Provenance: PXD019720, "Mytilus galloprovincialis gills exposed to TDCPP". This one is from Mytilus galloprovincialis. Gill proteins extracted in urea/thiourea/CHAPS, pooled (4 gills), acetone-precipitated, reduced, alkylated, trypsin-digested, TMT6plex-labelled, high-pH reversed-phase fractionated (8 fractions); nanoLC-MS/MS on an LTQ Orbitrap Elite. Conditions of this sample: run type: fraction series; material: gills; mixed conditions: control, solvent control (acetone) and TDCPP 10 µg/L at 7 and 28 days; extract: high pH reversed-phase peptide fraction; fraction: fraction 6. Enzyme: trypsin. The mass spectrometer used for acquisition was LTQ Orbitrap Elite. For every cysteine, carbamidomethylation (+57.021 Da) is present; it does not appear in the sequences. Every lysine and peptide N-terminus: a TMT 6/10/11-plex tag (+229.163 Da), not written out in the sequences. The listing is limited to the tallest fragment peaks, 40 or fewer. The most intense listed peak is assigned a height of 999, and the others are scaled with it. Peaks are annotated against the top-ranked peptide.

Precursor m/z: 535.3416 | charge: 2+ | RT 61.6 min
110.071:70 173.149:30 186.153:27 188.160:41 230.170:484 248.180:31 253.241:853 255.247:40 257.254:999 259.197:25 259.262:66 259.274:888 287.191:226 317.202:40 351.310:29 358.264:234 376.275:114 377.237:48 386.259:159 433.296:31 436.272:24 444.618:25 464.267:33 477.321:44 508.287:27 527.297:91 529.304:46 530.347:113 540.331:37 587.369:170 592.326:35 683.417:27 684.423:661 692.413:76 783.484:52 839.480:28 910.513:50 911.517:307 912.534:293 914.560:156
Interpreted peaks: 684.423 -> y5+; 230.170 -> tag ion; 358.264 -> a2+; 287.191 -> b1+; 587.369 -> y4+; 386.259 -> b2+; 376.275 -> y1+; 530.347 -> y3+; 783.484 -> y6+; 540.331 -> b4+; 433.296 -> y2+; 259.197 -> a1+
Interpretation: GVPGPGK (99%)
Modifications: only the fixed ones
Elemental formula: C43[13C]8H86N10[15N]2O12
Calculated monoisotopic mass: 1068.6697 Da
Explained intensity: 34%
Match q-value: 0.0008
Species: Mytilus galloprovincialis